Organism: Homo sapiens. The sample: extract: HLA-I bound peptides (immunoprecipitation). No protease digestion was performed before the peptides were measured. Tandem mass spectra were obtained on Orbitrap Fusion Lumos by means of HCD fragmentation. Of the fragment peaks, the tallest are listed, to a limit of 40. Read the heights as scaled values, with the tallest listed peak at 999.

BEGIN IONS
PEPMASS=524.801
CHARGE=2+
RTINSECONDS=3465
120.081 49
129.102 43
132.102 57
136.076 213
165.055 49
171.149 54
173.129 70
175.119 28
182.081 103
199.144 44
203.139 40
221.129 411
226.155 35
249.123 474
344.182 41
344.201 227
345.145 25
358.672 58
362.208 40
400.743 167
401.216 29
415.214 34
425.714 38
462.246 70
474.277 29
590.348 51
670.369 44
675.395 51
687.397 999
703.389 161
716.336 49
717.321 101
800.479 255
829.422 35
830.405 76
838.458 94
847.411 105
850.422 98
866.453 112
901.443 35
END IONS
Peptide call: TFLPKWTR, very strong
Modified residues: none
Calculated mass: 1047.5866 Da
Share of listed intensity explained: 60%
Cleavages seen: 5 of 7
Protein's organism: Homo sapiens
Neutral mass: 1047.587 Da
Order not shown by the fragments: P4-K5, W6-T7
Assigned peaks: 120.081 -> imm. F; 175.119 -> y1; 221.129 -> a2; 226.155 -> int PK; 249.123 -> b2; 344.201 -> y5++; 362.208 -> b3; 400.743 -> y6++; 462.246 -> y3; 474.277 -> y7++; 670.369 -> y5-NH3; 687.397 -> y5; 800.479 -> y6